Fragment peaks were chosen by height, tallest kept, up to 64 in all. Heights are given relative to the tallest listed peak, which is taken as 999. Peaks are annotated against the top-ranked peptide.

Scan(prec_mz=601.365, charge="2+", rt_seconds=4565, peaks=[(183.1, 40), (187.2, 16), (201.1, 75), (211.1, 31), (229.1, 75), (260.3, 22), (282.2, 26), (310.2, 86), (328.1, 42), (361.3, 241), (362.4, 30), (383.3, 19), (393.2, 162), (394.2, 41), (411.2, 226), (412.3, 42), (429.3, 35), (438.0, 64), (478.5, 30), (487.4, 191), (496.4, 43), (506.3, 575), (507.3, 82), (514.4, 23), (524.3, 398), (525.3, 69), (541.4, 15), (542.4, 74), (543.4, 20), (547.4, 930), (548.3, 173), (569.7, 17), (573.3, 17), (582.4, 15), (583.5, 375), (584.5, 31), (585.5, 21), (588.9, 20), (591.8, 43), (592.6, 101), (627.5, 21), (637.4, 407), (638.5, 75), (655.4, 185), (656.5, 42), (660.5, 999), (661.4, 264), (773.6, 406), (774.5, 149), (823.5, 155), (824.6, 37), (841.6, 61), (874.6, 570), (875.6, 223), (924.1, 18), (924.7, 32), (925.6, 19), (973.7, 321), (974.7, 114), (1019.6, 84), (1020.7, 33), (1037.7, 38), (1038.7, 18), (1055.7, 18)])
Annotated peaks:
260.3  y2 +IK
361.3  y3 +T
547.4  y4 +W
660.5  y5 +L
773.6  y6 +L
874.6  y7 +T
438.0  y7++
973.7  y8 +V
487.4  y8++
229.1  b2 +EV
328.1  b3 +V
429.3  b4 +T
542.4  b5 +L
655.4  b6 +L
841.6  b7 +W
211.1  b2-H2O
310.2  b3-H2O
411.2  b4-H2O
524.3  b5-H2O
637.4  b6-H2O
823.5  b7-H2O
924.7  b8-H2O
1037.7  b9-H2O
201.1  a2
514.4  a5
627.5  a6
592.6  parent-H2O++
362.4  y3 isotope
412.3  b4-H2O isotope
543.4  b5 isotope
548.3  y4 isotope
638.5  b6-H2O isotope
656.5  b6 isotope
661.4  y5 isotope
774.5  y6 isotope
824.6  b7-H2O isotope
875.6  y7 isotope
925.6  b8-H2O isotope
974.7  y8 isotope
1038.7  b9-H2O isotope
Best candidate: EVVTLLWTIK
Confidence in the match: 99%
Modified residues: none
Matched intensity: 79%
Cleavages seen: 7 of 9
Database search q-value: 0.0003
Order not shown by the fragments: E1-V2, I9-K10

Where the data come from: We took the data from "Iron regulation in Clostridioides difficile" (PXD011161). Species: Clostridioides difficile 050-P50-2011. Conditions of this sample: material: cells (cytoplasmic proteome); genotype: wild type; treatment: high iron; dose: 15 µM iron; time: exponential growth phase; medium: Clostridium difficile minimal medium (CDMM). Cleaved with trypsin. Instrument: LTQ Orbitrap Elite; fragmentation: CID. Fragment masses are of low resolution, good to about 0.5 m/z.